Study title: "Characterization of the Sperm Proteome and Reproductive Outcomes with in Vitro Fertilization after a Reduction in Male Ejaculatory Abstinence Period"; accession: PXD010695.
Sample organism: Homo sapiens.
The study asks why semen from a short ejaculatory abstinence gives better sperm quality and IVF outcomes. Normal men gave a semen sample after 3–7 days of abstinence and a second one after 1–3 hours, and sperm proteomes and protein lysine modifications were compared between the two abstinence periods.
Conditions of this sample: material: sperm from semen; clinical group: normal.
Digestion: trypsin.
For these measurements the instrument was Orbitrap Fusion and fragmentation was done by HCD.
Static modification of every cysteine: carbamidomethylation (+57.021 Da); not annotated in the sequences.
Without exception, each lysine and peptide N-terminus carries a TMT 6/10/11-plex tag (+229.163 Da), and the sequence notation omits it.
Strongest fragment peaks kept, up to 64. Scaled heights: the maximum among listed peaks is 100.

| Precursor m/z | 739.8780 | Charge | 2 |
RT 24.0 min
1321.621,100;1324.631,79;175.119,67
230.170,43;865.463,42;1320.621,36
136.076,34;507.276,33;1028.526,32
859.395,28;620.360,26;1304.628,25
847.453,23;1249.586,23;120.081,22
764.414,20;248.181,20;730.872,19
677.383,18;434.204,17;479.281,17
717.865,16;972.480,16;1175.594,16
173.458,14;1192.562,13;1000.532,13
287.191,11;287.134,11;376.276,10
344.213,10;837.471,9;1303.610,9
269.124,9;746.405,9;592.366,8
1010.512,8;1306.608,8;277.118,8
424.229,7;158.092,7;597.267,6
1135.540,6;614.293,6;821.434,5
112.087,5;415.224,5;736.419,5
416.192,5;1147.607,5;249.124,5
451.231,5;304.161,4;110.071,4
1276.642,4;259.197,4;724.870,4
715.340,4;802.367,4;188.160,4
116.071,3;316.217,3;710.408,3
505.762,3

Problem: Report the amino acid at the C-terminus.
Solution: R (arginine).

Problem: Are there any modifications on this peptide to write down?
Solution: Negative.

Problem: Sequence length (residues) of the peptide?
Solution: 11 residues in total.

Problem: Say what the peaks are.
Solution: 175.119 (y1), 230.170 (cleaved tag), 865.463 (b7), 136.076 (immonium Y), 507.276 (b3), 1028.526 (b8), 859.395 (y7), 620.360 (b4), 1304.628 (b10), 847.453 (b7-18), 120.081 (immonium F), 764.414 (b6), 730.872 (precursor-18^2), 677.383 (b5), 434.204 (y3-17), 479.281 (a3), 972.480 (y8), 1175.594 (b9), 1192.562 (y10), 1000.532 (a8), 287.191 (b1), 287.134 (y2-17), 344.213 (b2), 837.471 (a7), 746.405 (b6-18), 592.366 (a4), 1010.512 (b8-18), 277.118 (FE internal), 158.092 (y1-17), 597.267 (y4-17), 1135.540 (y9), 614.293 (y4), 112.087 (immonium R-17), 736.419 (a6), 249.124 (FE-28 internal), 451.231 (y3), 304.161 (y2), 1276.642 (a10), 259.197 (a1), 715.340 (y5), 802.367 (y6), 316.217 (a2)

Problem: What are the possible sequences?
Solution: GGYIGSTYFER
P(correct): 99%

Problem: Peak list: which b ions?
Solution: b1, b2, b3, b4, b5, b6, b7, b8, b9 and b10.

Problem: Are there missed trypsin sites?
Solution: Zero.

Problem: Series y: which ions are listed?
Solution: y1, y2, y3, y4, y5, y6, y7, y8, y9 and y10.

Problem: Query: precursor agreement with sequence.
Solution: The calculated m/z is 739.8775, so the error is +0.7 ppm.